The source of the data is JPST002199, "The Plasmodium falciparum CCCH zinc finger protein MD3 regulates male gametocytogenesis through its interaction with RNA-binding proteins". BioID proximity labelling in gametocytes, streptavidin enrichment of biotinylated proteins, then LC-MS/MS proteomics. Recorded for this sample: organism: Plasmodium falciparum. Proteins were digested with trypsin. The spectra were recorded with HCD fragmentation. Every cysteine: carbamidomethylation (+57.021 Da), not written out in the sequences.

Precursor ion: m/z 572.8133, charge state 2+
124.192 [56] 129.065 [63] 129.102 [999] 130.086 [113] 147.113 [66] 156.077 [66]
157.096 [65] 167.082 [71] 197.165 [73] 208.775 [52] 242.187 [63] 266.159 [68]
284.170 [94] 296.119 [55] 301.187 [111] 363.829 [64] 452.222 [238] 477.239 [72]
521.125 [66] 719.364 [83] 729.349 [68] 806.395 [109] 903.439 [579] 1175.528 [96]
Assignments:
* 129.102 = y1-H2O
* 130.086 = y1-NH3
* 147.113 = y1
* 242.187 = b2
* 452.222 = y8^2
* 477.239 = y4
* 719.364 = y6
* 806.395 = y7
* 903.439 = y8
Match: KIPSIEDSQK, probability 0.99
Mods: none
Chemical formula: C49H85N13O18
Intensity explained: 68%
Bonds covered: 5 of 9